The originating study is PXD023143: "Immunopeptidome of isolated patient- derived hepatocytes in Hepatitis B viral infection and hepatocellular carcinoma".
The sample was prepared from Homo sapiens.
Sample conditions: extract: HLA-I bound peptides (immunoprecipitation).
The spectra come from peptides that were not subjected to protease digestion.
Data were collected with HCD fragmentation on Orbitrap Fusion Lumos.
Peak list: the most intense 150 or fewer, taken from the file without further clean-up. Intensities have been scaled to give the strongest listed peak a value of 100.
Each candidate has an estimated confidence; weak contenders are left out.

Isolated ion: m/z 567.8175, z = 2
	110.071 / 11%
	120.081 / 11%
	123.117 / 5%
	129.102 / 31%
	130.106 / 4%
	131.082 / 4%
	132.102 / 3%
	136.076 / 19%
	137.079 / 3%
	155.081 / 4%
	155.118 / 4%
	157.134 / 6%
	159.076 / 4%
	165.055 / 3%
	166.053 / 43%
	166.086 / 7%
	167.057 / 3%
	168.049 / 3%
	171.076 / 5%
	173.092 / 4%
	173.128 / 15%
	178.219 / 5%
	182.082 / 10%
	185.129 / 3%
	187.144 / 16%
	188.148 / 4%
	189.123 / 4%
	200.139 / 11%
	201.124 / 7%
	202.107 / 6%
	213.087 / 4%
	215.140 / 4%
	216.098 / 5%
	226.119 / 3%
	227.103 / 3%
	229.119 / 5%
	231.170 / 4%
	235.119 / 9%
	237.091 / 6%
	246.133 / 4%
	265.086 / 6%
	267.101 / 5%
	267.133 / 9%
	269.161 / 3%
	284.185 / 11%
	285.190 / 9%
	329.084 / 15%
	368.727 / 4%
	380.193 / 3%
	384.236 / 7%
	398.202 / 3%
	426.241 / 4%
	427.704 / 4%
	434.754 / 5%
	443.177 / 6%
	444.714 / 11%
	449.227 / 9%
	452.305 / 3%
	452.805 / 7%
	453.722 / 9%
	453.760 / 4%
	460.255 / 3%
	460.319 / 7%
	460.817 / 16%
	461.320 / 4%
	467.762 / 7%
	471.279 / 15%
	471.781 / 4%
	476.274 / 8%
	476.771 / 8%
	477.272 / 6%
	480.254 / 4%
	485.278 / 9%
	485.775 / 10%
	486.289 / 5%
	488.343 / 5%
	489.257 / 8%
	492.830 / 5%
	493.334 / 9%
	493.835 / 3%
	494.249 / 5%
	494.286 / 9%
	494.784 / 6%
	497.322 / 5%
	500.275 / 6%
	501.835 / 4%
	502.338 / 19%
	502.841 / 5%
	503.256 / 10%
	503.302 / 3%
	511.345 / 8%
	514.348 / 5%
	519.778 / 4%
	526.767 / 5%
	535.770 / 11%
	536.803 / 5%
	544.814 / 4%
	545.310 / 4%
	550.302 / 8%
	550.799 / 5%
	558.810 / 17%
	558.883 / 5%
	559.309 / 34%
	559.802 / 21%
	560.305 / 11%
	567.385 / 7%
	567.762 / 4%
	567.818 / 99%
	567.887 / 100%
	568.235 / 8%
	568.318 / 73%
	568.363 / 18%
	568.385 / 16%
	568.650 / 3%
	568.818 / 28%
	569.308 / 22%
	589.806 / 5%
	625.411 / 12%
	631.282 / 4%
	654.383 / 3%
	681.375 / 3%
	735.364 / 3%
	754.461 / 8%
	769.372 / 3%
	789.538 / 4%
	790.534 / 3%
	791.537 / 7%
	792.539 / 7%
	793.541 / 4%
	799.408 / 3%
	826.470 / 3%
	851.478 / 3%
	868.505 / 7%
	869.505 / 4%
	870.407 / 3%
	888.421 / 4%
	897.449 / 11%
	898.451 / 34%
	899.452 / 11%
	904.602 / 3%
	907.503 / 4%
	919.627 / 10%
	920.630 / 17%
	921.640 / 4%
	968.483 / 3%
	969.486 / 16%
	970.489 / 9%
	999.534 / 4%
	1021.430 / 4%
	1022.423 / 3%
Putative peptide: NIRLKENTF
Confidence: very strong, 99%
Intensity explained: 25%
Bonds covered: 7 of 8
Organism: Homo sapiens
Matched peaks:
- 120.081: imm F
- 166.086: y(1)
- 200.139: a(2)
- 267.133: y(2)
- 368.727: b(6)-H2O++
- 384.236: b(3)
- 426.241: b(7)-NH3++
- 434.754: b(7)++
- 476.274: b(8)-H2O++
- 485.278: b(8)++
- 485.775: b(8)++ isotope
- 497.322: b(4)
- 558.810: precursor-H2O++
- 559.309: precursor-NH3++
- 567.818: precursor++
- 568.318: precursor++ isotope
- 625.411: b(5)
- 754.461: b(6)
- 851.478: b(7)-NH3
- 868.505: b(7)
- 869.505: b(7) isotope
- 907.503: y(7)